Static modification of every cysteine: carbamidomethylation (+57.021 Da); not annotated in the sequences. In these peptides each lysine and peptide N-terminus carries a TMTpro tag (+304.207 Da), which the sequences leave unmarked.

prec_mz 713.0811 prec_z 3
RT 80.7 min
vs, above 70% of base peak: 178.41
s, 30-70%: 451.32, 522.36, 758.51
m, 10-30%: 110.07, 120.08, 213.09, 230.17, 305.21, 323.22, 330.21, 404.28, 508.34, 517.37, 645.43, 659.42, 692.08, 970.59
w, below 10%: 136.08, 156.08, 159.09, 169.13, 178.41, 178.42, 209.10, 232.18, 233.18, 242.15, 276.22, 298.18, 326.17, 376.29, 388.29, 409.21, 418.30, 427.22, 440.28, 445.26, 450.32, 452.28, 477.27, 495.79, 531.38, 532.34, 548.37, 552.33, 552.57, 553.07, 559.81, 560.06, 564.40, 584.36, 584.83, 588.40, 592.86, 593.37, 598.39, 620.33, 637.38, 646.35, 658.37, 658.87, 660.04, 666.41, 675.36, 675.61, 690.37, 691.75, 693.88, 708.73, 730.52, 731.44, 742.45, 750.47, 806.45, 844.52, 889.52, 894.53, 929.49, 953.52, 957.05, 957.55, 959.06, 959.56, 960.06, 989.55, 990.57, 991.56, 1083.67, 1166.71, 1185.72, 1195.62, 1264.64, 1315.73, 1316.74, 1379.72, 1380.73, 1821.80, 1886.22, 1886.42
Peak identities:
- 110.07: imm(H)
- 120.08: imm(F)
- 242.15: int(IAG)
- 305.21: cleaved tag
- 326.17: int(LPD)
- 330.21: y3²⁺
- 376.29: a1
- 404.28: b1
- 427.22: int(PDLT)
- 445.26: y5-CH4SO²⁺
- 451.32: y1
- 477.27: y5²⁺
- 517.37: b2
- 522.36: y2
- 588.40: b3
- 645.43: b4
- 658.37: y9-CH4SO²⁺
- 658.87: y9-CH4SO²⁺ isotope
- 659.42: y3
- 690.37: y9²⁺
- 691.75: p-CH4SO³⁺
- 730.52: a5
- 742.45: y4-CH4SO
- 758.51: b5
- 806.45: y4
- 889.52: y5-CH4SO
- 953.52: y5
- 970.59: b7
- 990.57: y6-CH4SO
- 991.56: y6-CH4SO isotope
- 1083.67: b8
- 1166.71: b9-H2O
- 1315.73: y9-CH4SO
- 1316.74: y9-CH4SO isotope
- 1379.72: y9
Interpretation: VIAGLPDLTFM(ox)HAK
Match confidence: 0.99
PTMs: oxidation on M11; Intensity explained: 49%; Protein's organism: Homo sapiens; Measured neutral mass: 2136.221 Da

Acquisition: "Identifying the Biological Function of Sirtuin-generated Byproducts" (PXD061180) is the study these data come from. The sample was taken from Homo sapiens. The sample: strain: HCT116; material: cell lysate; extract: soluble fraction after 48-58 °C heat gradient; multiplexed treatments: water control, O-acetyl-ADP-ribose, ADP-ribose, nicotinamide, NAD, AMP (1 mM each). The proteins were cleaved with trypsin. How were the spectra acquired? On Orbitrap Fusion Lumos, using HCD.